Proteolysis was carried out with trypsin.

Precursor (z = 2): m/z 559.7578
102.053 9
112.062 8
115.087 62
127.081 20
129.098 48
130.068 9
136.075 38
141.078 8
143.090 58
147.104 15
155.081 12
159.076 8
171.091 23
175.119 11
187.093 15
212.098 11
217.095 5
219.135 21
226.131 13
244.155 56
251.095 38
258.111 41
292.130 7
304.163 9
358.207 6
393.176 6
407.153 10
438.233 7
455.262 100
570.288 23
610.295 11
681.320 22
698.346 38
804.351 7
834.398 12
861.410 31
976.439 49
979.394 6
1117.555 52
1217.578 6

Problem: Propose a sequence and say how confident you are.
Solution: AADYQDPNPK
Match confidence: 99%

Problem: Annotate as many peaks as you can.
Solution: y3 at 358.21; y4 at 455.26; y5 at 570.29; y6 at 698.35; y7 at 861.41; y8 at 976.44; b3 at 258.11; y4-NH3 at 438.23; y6-NH3 at 681.32; a2 at 115.09; internal-YQ at 292.13; internal-DYQ at 407.15; imm Y at 136.08

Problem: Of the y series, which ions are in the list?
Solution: y3, y4, y5, y6, y7 and y8.

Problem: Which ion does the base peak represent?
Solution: m/z 455.262 is due to y4, that is, the last 4 residues (PNPK), charge 1+.

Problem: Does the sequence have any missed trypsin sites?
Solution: Zero missed sites.

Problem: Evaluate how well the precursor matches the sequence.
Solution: The deviation from the calculated m/z of 559.7593 is -2.6 ppm.